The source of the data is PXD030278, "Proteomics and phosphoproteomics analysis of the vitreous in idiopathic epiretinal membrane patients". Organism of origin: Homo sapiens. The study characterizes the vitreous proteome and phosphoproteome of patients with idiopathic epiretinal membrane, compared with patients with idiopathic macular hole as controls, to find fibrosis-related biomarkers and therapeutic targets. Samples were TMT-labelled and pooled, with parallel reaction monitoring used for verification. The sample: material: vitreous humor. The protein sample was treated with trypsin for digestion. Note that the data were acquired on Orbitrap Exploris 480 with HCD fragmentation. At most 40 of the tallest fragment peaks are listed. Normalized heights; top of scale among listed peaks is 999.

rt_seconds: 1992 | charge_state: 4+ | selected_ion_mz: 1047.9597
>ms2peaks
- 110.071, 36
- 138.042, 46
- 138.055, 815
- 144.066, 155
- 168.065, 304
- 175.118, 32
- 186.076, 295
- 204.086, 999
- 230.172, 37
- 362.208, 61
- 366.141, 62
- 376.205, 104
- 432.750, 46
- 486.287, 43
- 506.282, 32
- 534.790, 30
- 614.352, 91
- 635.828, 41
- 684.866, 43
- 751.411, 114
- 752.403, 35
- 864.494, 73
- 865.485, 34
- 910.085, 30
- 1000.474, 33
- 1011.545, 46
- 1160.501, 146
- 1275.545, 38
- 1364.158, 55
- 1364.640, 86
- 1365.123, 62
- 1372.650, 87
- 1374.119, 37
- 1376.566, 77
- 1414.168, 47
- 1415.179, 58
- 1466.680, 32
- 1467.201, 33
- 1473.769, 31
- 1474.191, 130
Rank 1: [TMT6plex]-QQQHLFGSNVTDC[Carbamidomethyl]SGNFC[Carbamidomethyl]LFR, glycosylated (about 1445 Da of glycan, composition uncertain)
Certainty: strong, 90%
Measured neutral mass: 4187.810 Da
Fragment annotation:
175.12: y_1+
1000.47: y_8+
1160.50: y_9+
1275.55: y_10+
1376.57: y_11+
486.29: b_2+
614.35: b_3+
751.41: b_4+
376.21: b_4++
864.49: b_5+
432.75: b_5++
1011.55: b_6+
506.28: b_6++
534.79: b_7++
684.87: b_10++
138.06: HexNAc fragment
144.07: HexNAc fragment
168.07: HexNAc-2H2O
186.08: HexNAc-H2O
204.09: HexNAc
366.14: HexHexNAc
1372.65: Y0++
1474.19: Y1++
110.07: H immonium
230.17: intact tag